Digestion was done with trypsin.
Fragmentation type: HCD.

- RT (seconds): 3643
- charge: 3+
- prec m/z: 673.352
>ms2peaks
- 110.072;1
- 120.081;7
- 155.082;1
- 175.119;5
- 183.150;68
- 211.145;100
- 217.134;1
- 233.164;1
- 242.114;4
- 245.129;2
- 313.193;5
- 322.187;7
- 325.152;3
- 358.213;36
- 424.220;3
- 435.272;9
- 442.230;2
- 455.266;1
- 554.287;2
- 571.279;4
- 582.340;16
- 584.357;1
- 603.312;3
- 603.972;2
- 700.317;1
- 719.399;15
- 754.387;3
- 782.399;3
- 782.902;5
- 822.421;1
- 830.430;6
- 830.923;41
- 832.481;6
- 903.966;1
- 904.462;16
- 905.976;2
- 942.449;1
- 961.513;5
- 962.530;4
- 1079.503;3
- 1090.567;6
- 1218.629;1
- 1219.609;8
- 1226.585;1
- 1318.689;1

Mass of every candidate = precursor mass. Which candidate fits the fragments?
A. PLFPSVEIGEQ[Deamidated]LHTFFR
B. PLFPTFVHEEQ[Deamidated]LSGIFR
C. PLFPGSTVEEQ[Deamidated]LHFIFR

(C)
Matched b and y ions per candidate: 8 for A, 9 for B and 15 for C.

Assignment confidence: firm
Peak assignments:
mz,ion
110.072,imm H
120.081,imm F
155.082,int(PG)
175.119,y(1)
183.150,a(2)
211.145,b(2)
217.134,int(FP-CO)
242.114,int(PGS)
245.129,int(FP)
322.187,y(2)
358.213,b(3)
435.272,y(3)
442.230,int(PGSTV)
455.266,b(4)
554.287,y(14)^3+
582.340,y(4)
719.399,y(5)
782.399,y(13)^2+
782.902,y(13)^2+ isotope
830.923,y(14)^2+
832.481,y(6)
904.462,y(15)^2+
1090.567,y(8)
1219.609,y(9)
1318.689,y(10)